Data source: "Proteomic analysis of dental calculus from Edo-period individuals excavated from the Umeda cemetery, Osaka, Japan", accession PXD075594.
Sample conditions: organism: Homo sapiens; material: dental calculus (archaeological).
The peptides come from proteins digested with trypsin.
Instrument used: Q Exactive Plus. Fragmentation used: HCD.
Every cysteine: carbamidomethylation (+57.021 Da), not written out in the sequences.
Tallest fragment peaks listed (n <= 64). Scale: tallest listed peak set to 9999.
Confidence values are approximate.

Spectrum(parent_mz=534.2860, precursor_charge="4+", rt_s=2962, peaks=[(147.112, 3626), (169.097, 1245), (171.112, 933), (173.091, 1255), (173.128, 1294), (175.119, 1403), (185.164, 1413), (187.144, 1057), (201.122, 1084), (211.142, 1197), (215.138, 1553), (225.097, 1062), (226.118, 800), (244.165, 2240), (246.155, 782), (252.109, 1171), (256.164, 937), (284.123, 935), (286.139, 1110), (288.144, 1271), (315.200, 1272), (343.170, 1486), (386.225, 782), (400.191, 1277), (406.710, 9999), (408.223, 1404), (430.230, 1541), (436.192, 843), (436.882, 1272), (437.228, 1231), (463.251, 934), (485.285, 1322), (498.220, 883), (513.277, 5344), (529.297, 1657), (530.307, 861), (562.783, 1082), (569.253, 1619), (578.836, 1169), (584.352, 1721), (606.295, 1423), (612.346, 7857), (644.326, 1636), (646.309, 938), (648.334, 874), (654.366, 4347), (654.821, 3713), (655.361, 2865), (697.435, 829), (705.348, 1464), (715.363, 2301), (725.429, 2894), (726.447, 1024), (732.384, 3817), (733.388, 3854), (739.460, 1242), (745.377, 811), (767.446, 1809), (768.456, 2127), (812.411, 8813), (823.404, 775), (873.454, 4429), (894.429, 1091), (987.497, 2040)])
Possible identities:
1. RADGIVITPSHNPPRDGGFK (very high)
Modified residues: none | Explained intensity: 37% | Bond coverage: 12 of 19 | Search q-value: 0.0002 | Residues the ladder does not order: R1-D3, P13-D16, G17-F19
Matched peaks: y1 at 147.112, y4 at 408.223, y8 at 873.454, y8++ at 437.228, y9 at 987.497, y10++ at 562.783, y11++ at 606.295, y12++ at 654.821, y12+++ at 436.882, y13++ at 705.348, b3 at 343.170, b4 at 400.191, b5 at 513.277, b6 at 612.346, b7 at 725.429, y12-NH3++ at 646.309, a5 at 485.285, a6 at 584.352, a7 at 697.435, DGI internal at 286.139, PSHN internal at 436.192